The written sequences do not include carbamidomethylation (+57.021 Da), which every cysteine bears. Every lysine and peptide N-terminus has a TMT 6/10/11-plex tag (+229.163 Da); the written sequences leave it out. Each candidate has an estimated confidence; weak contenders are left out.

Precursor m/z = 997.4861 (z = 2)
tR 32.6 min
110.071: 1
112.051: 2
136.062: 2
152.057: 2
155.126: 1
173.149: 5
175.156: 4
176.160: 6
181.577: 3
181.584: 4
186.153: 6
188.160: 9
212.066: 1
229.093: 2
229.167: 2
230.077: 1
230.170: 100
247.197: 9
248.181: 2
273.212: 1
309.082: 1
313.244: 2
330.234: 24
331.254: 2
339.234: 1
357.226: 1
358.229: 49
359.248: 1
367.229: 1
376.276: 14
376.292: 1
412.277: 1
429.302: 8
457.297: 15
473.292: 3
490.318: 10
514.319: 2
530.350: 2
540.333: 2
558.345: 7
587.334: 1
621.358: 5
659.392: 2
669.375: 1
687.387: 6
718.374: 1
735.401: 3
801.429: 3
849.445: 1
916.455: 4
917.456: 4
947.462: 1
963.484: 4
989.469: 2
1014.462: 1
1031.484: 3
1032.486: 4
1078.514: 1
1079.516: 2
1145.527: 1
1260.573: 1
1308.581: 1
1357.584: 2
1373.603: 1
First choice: QVTENDDNNNMNK - 99%
Calculated mass: 1992.9577 Da; Matched intensity: 78%; Protein match: Zinc finger protein, putative (PF3D7_1433400, Q8ILC9); Taxon: Plasmodium falciparum; Residues the ladder does not order: none
Fragment ions: {"internal NN": 229.093, "internal ND": 230.077, "whole tag": 230.170, "a1": 330.234, "b1": 358.229, "y1-NH3": 359.248, "y1": 376.276, "a2": 429.302, "b2": 457.297, "y2-NH3": 473.292, "y2": 490.318, "a3": 530.350, "b3-H2O": 540.333, "b3": 558.345, "y3": 621.358, "a4": 659.392, "b4-H2O": 669.375, "b4": 687.387, "y4-NH3": 718.374, "y4": 735.401, "b5": 801.429, "y5": 849.445, "b6": 916.455, "b6 M+1": 917.456, "y6": 963.484, "b7-NH3": 1014.462, "b7": 1031.484, "b7 M+1": 1032.486, "y7": 1078.514, "b8": 1145.527, "b10": 1373.603}

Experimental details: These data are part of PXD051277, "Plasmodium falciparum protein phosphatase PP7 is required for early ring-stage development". The biological source of the sample is Plasmodium falciparum 3D7. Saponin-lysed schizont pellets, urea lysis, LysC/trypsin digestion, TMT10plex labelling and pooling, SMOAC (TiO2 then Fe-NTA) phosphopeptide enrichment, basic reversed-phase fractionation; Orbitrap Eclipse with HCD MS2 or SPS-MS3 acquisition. Experimental condition: strain: 3D7 DiCre PP7-HA:loxP; material: schizonts (saponin-lysed parasite pellet); medium: RPMI 1640 with Albumax II in human erythrocytes; extract: SMOAC phosphopeptide enrichment, basic reversed-phase fractionation; tmt channels: vehicle (DMSO) vs rapamycin-induced PP7 disruption, 5 each; fraction: fraction 4. The sample was digested using trypsin. The mass spectrometer used was Orbitrap Eclipse, with HCD as the fragmentation method.